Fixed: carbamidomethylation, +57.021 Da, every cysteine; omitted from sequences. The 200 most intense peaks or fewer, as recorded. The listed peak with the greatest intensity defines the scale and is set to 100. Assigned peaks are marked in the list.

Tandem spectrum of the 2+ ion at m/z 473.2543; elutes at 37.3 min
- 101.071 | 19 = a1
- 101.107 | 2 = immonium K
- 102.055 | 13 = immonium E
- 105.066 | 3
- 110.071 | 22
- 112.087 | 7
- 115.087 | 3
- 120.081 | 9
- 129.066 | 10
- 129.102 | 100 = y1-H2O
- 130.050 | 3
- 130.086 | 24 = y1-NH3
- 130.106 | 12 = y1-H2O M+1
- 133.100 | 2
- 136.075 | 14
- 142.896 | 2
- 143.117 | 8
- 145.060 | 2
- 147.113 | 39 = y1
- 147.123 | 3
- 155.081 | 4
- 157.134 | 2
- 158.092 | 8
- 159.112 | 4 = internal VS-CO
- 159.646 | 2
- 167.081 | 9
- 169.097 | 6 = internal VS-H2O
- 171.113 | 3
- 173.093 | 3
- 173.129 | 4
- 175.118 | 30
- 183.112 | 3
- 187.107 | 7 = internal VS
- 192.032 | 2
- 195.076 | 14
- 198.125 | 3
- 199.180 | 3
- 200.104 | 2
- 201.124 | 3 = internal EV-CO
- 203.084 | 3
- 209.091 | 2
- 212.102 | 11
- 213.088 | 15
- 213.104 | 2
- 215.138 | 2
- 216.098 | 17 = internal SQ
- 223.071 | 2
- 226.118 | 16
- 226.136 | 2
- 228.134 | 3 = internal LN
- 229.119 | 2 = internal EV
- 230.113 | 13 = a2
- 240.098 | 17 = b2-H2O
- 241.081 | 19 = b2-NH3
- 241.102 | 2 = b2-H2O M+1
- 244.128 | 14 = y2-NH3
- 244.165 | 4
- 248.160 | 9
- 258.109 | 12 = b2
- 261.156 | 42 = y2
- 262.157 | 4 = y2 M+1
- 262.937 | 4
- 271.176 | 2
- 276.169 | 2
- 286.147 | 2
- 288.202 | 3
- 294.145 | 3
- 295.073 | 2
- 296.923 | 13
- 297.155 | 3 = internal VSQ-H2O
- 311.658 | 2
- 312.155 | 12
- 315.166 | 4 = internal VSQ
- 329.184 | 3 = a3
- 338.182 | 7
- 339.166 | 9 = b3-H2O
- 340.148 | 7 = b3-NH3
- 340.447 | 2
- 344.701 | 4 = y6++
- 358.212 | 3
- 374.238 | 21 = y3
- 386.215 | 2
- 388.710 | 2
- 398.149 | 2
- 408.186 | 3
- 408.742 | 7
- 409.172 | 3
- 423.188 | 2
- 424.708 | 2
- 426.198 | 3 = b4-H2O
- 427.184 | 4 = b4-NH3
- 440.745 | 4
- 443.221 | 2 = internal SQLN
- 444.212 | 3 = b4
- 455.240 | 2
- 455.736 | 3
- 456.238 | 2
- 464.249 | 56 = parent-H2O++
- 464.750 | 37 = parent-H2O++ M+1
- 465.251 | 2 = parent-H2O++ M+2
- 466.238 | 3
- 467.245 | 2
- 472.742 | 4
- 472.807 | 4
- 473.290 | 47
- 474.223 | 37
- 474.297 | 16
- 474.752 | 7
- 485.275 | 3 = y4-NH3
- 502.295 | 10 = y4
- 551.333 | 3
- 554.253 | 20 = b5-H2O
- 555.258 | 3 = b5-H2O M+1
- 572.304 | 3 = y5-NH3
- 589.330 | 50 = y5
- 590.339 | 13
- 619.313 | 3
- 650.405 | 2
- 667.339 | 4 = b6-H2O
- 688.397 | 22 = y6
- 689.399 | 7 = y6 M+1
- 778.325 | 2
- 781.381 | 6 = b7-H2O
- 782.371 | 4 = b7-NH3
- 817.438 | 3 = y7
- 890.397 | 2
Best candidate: QEVSQLNK
Assignment confidence: 99%
Modified residues: none
Formula: C39H68N12O15
Calculated mass: 944.4927 Da
Precursor error: +1.4 ppm
Bond coverage: 7 of 7
Organism: Homo sapiens
Observed mass: 944.494 Da

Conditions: Derived from Homo sapiens. Digestion was done with trypsin. Fragmentation = HCD.